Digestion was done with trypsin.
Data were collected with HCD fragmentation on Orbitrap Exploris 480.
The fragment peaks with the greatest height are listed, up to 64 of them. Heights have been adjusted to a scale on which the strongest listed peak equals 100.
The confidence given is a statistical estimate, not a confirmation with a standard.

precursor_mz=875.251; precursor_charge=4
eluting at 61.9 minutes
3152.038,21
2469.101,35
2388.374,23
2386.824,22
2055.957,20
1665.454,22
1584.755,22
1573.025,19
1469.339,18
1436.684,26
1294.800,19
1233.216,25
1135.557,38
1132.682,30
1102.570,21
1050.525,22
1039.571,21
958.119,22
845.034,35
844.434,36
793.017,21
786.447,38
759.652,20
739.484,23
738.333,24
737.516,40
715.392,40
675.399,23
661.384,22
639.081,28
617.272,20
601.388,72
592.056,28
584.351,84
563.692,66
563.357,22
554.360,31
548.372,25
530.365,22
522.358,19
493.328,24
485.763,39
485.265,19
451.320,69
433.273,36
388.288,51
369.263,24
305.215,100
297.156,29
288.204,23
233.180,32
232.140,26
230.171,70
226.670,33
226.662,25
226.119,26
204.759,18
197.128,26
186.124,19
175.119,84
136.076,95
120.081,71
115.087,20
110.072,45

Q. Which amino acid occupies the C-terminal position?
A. R, arginine.

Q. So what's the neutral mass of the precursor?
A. 3496.975 Da, obtained as 4 × (m/z − 1.00728).

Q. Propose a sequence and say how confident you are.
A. [TMTpro]-K[TMTpro]PK[TMTpro]PNPNLLFSDVYQEMPAQLR, probability 99%

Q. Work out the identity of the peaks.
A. 305.22 [intact tag] | 136.08 [imm(Y)] | 584.35 [y5] | 175.12 [y1] | 601.39 [b8^3+] | 120.08 [imm(F)] | 563.69 [b7^3+] | 715.39 [y6] | 737.52 [b1] | 1135.56 [y9] | 844.43 [y7] | 845.03 [b7^2+] | 1132.68 [b12^2+] | 297.16 [int. PAQ] | 639.08 [b9^3+] | 1436.68 [y12] | 493.33 [b5^3+] | 369.26 [b1^2+] | 739.48 [b5^2+] | 288.20 [y2] | 958.12 [b9^2+]

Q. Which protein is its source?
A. 2-oxoisovalerate dehydrogenase subunit alpha, mitochondrial (BCKDHA, P12694), residues 400 to 421.

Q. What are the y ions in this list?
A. y1, y2, y5, y6, y7, y9 and y12.

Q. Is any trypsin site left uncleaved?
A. There are none.

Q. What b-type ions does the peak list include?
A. b1, b5, b7, b8, b9 and b12.